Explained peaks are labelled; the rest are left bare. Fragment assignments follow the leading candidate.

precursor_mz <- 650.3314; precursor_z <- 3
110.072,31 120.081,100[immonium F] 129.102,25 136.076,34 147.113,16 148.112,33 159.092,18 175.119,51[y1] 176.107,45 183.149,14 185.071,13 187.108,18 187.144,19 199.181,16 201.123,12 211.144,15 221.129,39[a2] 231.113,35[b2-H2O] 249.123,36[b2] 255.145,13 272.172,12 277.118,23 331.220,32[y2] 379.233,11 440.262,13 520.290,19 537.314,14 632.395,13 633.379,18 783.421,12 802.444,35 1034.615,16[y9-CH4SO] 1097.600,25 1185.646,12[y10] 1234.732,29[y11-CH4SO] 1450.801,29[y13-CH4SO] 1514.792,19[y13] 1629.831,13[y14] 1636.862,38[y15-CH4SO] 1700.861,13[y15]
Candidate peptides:
* FTADTDLSPLM[Oxidation]VVPDRR	90%
Modifications: oxidation on M11
Calculated mass: 1947.9724 Da
Intensity explained: 47%
Bonds covered: 6 of 16
Measured neutral mass: 1947.972 Da

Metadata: Species in the dataset: Spodoptera frugiperda and Trichoplusia ni. Sample conditions: strain: Sf21; material: cells; extract: tryptic peptides, high pH reversed-phase prefractionated; method: MaxQuant Andromeda peak list, HCD FTMS. Enzyme: trypsin. Multiply charged fragments may be listed at their singly charged m/z, since the data were charge-deconvoluted.